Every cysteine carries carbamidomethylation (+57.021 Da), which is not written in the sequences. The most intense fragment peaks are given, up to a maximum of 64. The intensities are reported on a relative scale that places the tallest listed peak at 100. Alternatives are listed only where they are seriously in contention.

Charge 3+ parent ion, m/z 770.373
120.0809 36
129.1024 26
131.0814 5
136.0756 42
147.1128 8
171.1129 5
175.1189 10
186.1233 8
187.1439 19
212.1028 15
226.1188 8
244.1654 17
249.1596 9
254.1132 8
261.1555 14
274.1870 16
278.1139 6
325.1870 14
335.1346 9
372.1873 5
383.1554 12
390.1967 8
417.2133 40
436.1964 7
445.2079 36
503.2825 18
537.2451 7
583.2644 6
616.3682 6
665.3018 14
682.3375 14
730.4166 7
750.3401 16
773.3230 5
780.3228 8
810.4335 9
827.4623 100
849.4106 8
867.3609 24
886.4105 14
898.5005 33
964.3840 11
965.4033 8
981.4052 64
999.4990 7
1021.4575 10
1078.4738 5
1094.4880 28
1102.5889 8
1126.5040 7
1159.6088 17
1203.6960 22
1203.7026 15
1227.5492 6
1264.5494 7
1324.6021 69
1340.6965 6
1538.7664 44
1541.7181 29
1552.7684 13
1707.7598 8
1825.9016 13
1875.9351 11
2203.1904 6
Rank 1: YGKDATNVGDEGGFAPNILENK, 99%
Mods: none | Intensity explained: 40% | Bonds covered: 14 of 21 | From protein: Alpha-enolase (ENO1, P06733)
Matched peaks: {"120.0809": "immonium F", "129.1024": "y1-H2O", "131.0814": "y2²⁺", "136.0756": "immonium Y", "147.1128": "y1", "261.1555": "y2", "325.1870": "int(PNI)", "372.1873": "y3-H2O", "390.1967": "y3", "445.2079": "b9-NH3²⁺", "503.2825": "y4", "616.3682": "y5", "730.4166": "y6", "750.3401": "b7", "810.4335": "y7-NH3", "827.4623": "y7", "849.4106": "b8", "898.5005": "y8", "1021.4575": "b10", "1102.5889": "y10", "1159.6088": "y11", "1264.5494": "b13"}

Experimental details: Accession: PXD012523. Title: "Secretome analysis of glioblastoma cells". Source species: Homo sapiens. Sample conditions: strain: LN308 glioblastoma cell line; material: conditioned medium (secretome); medium: serum-free DMEM; extract: ethanol-precipitated proteins, tryptic digest. Peptides were generated by digestion with trypsin. Source instrument: Q Exactive.